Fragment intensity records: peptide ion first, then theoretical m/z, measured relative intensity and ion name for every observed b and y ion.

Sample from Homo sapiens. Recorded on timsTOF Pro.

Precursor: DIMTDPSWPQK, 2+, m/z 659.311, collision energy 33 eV
-----
[372.224, 100] = y3,
[742.388, 70] = y6,
[576.233, 45] = b5,
[558.303, 40] = y4,
[645.336, 40] = y5,
[958.463, 34] = y8,
[857.415, 26] = y7,
[1089.503, 25] = y9,
[673.286, 18] = b6,
[360.159, 18] = b3,
[946.398, 14] = b8
-----

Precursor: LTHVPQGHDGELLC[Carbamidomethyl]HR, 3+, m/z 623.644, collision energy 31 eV
-----
[999.468, 100] = y8,
[597.278, 79] = y10^2+,
[699.362, 53] = b13^2+,
[709.833, 46] = y12^2+,
[827.419, 43] = y6,
[759.368, 42] = y13^2+,
[884.441, 42] = y7,
[661.307, 41] = y11^2+,
[585.293, 39] = y4,
[1193.548, 37] = y10,
[451.266, 37] = b4,
[733.399, 36] = b7,
[698.377, 34] = y5,
[352.198, 27] = b3,
[586.278, 25] = b11^2+,
[1321.607, 12] = y11
-----

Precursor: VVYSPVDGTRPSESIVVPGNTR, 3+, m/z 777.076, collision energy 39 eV
-----
[984.511, 100] = y19^2+,
[940.995, 96] = y18^2+,
[785.421, 91] = y15^2+,
[1066.043, 76] = y20^2+,
[544.284, 72] = y5,
[941.999, 71] = b18^2+,
[706.386, 63] = y13^2+,
[628.336, 61] = y12^2+,
[272.646, 60] = y5^2+,
[447.231, 52] = y4,
[893.473, 49] = b17^2+,
[362.207, 49] = b3,
[645.361, 45] = b6,
[1074.558, 42] = b10,
[742.421, 42] = y7,
[643.352, 37] = y6,
[1255.664, 37] = y12,
[942.537, 35] = y9,
[842.934, 14] = y16^2+,
[892.469, 8] = y17^2+
-----

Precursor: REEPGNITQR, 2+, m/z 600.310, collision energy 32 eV
-----
[683.311, 100] = b6,
[688.374, 90] = y6,
[415.194, 89] = b3,
[303.178, 79] = y2,
[785.426, 68] = y7,
[517.309, 67] = y4,
[796.395, 55] = b7,
[1025.501, 53] = b9,
[914.469, 48] = y8,
[1043.512, 43] = y9
-----

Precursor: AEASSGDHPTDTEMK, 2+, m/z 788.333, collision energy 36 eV
-----
[755.295, 100] = b8,
[1217.510, 60] = y11,
[618.237, 57] = b7,
[1068.423, 55] = b11,
[508.244, 49] = y4,
[821.371, 47] = y7,
[1130.478, 45] = y10,
[953.396, 43] = b10,
[407.196, 41] = y3,
[1298.513, 35] = b13
-----

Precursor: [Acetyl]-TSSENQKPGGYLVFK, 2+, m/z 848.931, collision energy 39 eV
-----
[880.493, 100] = y8,
[294.181, 68] = y2,
[393.250, 58] = y3,
[1008.588, 56] = y9,
[1403.680, 45] = b13,
[1304.612, 41] = b12,
[506.334, 37] = y4,
[914.421, 15] = b8
-----

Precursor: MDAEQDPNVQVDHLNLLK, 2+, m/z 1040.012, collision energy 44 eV
-----
[575.213, 100] = b5,
[737.467, 61] = y6,
[1079.621, 60] = y9,
[247.075, 57] = b2,
[1592.701, 56] = b14,
[600.408, 54] = y5,
[690.240, 51] = b6,
[447.154, 49] = b4,
[1128.463, 35] = b10,
[852.494, 32] = y7,
[1178.689, 30] = y10,
[1389.785, 28] = y12,
[901.336, 12] = b8
-----

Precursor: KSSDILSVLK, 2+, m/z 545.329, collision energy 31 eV
-----
[260.197, 100] = y2,
[359.265, 62] = y3,
[446.297, 60] = y4,
[961.556, 54] = y9,
[731.393, 52] = b7,
[418.193, 44] = b4,
[943.546, 44] = b9,
[559.381, 34] = y5,
[644.361, 31] = b6,
[531.277, 30] = b5,
[672.465, 28] = y6,
[830.462, 20] = b8,
[874.524, 19] = y8
-----